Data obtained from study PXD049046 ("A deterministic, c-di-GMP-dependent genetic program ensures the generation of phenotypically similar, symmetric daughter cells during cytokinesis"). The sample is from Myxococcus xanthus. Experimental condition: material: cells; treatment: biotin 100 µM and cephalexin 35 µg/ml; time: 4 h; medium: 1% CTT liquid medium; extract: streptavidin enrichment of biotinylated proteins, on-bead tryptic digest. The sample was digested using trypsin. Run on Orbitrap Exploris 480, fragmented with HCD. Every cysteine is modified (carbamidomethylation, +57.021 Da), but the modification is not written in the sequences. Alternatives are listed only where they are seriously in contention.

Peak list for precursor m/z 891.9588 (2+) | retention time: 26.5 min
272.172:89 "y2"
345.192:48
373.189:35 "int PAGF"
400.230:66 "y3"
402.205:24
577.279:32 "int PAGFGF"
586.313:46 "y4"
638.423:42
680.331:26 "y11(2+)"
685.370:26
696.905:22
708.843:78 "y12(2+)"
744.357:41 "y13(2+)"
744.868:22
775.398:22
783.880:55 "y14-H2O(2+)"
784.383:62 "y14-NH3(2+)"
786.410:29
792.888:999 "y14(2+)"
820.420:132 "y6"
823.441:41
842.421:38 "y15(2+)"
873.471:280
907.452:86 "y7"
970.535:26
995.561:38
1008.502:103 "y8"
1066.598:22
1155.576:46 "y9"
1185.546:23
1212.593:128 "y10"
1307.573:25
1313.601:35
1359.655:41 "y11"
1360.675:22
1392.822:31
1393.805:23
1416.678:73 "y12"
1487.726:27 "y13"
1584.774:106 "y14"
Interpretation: VVPAGFGFTSPHWQPR [secure, 99%]
PTMs: none
Monoisotopic mass: 1781.9002 Da
Cleavages seen: 13 of 15
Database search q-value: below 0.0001
Observed mass: 1781.903 Da